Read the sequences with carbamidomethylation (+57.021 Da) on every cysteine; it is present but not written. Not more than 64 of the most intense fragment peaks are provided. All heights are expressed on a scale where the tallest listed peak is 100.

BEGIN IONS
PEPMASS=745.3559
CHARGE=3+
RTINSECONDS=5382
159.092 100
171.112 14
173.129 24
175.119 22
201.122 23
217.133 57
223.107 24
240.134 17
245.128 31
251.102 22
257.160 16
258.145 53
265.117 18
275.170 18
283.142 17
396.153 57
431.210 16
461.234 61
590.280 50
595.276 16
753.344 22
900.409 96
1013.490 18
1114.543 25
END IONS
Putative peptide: YSYLPFWYTLFYEGEQK (high, 99%)
Calculated mass: 2233.0408 Da
Mass error: +2.3 ppm
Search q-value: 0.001
Protein match: Glycosyl hydrolase family 31 C-terminal domain-containing protein (DPMN_094358, A0A9D4L5C8)
Residues whose order the peaks leave open: Y1-S2, Y3-Y8, G14-E15, Q16-K17
What each peak is: {"imm W": 159.09, "int PF-CO": 217.13, "a2": 223.11, "int PF": 245.13, "b2": 251.10, "y2-H2O": 257.16, "y2-NH3": 258.15, "int YT": 265.12, "y2": 275.17, "b3-H2O": 396.15, "int PFW": 431.21, "y4": 461.23, "y5": 590.28, "y6": 753.34, "y7": 900.41, "y8": 1013.49, "y9": 1114.54}

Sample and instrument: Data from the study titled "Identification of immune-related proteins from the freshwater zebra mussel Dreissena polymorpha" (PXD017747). The origin of the sample is Dreissena polymorpha. Protein digestion was performed with trypsin. Measured on Q Exactive HF.